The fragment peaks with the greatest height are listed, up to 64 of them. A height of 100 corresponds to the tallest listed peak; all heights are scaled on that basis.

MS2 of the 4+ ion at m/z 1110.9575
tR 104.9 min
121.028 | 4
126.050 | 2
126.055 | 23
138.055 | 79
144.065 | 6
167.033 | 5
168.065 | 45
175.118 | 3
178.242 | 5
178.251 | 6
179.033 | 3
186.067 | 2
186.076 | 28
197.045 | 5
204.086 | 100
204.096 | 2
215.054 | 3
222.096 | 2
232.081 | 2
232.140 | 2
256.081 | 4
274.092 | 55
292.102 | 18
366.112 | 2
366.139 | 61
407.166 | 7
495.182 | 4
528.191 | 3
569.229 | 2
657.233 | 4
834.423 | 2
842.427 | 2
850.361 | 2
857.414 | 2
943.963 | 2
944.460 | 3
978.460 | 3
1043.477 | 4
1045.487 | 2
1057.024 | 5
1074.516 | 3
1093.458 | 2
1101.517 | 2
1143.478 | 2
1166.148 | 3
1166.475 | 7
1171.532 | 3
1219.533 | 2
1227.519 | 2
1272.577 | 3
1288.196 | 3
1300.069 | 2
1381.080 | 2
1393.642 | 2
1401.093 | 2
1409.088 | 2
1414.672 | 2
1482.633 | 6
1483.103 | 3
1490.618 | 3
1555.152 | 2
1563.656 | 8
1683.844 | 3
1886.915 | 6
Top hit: LANLTQGEDQYYLR with an N-glycan of about 2757 Da, composition not settled (90%)
Assignments:
121.028 | 4 (n/a)
126.050 | 2 (n/a)
126.055 | 23 (n/a)
138.055 | 79 (HexNAc fragment)
144.065 | 6 (HexNAc fragment)
167.033 | 5 (n/a)
168.065 | 45 (HexNAc-2H2O)
175.118 | 3 (y1)
178.242 | 5 (n/a)
178.251 | 6 (n/a)
179.033 | 3 (n/a)
186.067 | 2 (n/a)
186.076 | 28 (HexNAc-H2O)
197.045 | 5 (n/a)
204.086 | 100 (HexNAc)
204.096 | 2 (n/a)
215.054 | 3 (n/a)
222.096 | 2 (n/a)
232.081 | 2 (n/a)
232.140 | 2 (n/a)
256.081 | 4 (n/a)
274.092 | 55 (NeuAc-H2O)
292.102 | 18 (NeuAc)
366.112 | 2 (n/a)
366.139 | 61 (HexHexNAc)
407.166 | 7 (n/a)
495.182 | 4 (n/a)
528.191 | 3 (Hex2HexNAc)
569.229 | 2 (n/a)
657.233 | 4 (HexHexNAcNeuAc)
834.423 | 2 (n/a)
842.427 | 2 (Y0 2+)
850.361 | 2 (n/a)
857.414 | 2 (y6)
943.963 | 2 (Y1 2+)
944.460 | 3 (Y1 2+ isotope)
978.460 | 3 (n/a)
1043.477 | 4 (y8)
1045.487 | 2 (Y2 2+)
1057.024 | 5 (n/a)
1074.516 | 3 (n/a)
1093.458 | 2 (n/a)
1101.517 | 2 (n/a)
1143.478 | 2 (n/a)
1166.148 | 3 (n/a)
1166.475 | 7 (n/a)
1171.532 | 3 (y9)
1219.533 | 2 (n/a)
1227.519 | 2 (n/a)
1272.577 | 3 (y10)
1288.196 | 3 (n/a)
1300.069 | 2 (n/a)
1381.080 | 2 (n/a)
1393.642 | 2 (n/a)
1401.093 | 2 (n/a)
1409.088 | 2 (n/a)
1414.672 | 2 (n/a)
1482.633 | 6 (n/a)
1483.103 | 3 (n/a)
1490.618 | 3 (n/a)
1555.152 | 2 (n/a)
1563.656 | 8 (n/a)
1683.844 | 3 (Y0)
1886.915 | 6 (Y1)

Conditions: Sampled organism(s): Homo sapiens. The sample: material: intervertebral disc; extract: 4M guanidine hydrochloride extract, tryptic peptides; fraction: high pH reversed-phase fraction 2. Proteins were proteolysed with trypsin. Spectra were acquired by HCD fragmentation; the instrument was Orbitrap Fusion Lumos.